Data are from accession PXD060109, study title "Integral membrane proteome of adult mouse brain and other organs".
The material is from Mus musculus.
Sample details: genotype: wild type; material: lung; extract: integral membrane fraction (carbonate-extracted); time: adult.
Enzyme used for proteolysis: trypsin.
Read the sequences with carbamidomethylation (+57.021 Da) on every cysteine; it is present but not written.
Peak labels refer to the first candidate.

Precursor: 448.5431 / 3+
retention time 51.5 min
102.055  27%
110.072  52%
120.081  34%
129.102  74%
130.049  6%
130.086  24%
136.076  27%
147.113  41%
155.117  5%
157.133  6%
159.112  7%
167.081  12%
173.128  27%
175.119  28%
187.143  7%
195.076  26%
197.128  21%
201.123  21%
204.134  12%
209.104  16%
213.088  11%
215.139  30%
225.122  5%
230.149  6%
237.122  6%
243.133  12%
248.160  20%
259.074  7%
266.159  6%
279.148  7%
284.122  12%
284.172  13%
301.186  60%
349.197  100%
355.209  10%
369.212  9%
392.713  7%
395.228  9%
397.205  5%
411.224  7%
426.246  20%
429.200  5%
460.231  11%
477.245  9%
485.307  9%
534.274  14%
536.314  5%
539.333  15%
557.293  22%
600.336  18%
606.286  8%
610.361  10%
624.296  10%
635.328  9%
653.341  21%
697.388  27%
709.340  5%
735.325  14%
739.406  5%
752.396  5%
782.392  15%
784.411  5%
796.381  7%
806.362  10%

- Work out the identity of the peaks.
  147.11 [y(1)]; 248.16 [y(2)]; 395.23 [y(3)]; 624.30 [y(5)]; 752.40 [y(6)]; 534.27 [y(9)²⁺]; 129.10 [y(1)-H2O]; 130.09 [y(1)-NH3]; 230.15 [y(2)-H2O]; 606.29 [y(5)-H2O]; 213.09 [b(2)-CH4SO]; 259.07 [b(2)-H2O]; 102.06 [a(1)]; 120.08 [F immonium]

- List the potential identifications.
  EM[+15.9949]DSLKNDFTK
Assignment confidence: 99%
Probably co-isolated: KSNFEEALAAHK (3+, m/z 448.90): 284.17 [y(2)]; 355.21 [y(3)]; 426.25 [y(4)]; 477.25 [b(4)]; 539.33 [y(5)]; 610.36 [y(6)]; 735.33 [b(6)]; 739.41 [y(7)]; 806.36 [b(7)]